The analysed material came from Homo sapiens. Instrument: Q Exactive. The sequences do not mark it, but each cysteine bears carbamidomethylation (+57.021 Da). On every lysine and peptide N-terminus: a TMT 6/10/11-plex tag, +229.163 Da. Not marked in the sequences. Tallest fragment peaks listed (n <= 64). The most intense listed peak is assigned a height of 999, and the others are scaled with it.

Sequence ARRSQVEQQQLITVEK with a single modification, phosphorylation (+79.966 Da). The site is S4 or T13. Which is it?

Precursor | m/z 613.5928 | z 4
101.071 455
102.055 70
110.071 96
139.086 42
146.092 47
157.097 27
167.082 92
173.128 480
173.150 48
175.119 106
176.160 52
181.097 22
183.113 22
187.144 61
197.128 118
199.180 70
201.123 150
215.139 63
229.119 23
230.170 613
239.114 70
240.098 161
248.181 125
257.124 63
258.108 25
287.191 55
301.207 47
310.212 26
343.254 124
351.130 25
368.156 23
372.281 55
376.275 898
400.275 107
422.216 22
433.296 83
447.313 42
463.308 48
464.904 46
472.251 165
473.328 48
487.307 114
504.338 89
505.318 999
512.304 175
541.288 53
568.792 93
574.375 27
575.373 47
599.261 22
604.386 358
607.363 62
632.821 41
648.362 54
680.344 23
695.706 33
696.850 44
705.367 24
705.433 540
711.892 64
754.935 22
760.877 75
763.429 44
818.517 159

The ions b7 2+ at 568.792, y4 at 705.433 and y5 at 818.517 fit S4 and not T13. The modification is located at S4, i.e. ARRS(ph)QVEQQQLITVEK.

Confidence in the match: 99%
Peak assignments: 101.071 imm(Q), 102.055 imm(E), 173.128 internal TV-CO, 183.113 internal TV-H2O, 187.144 internal IT-CO, 197.128 internal IT-H2O, 201.123 internal TV, 215.139 internal IT, 229.119 internal VE, 230.170 intact tag, 240.098 internal EQ-H2O, 257.124 internal QQ, 258.108 internal EQ, 301.207 b1, 376.275 y1, 422.216 b8 3+, 464.904 b9 3+, 487.307 y2-H2O, 505.318 y2, 568.792 b7 2+, 604.386 y3, 632.821 b8 2+, 696.850 b9 2+, 705.433 y4, 711.892 b10-H3PO4 2+, 760.877 b10 2+, 818.517 y5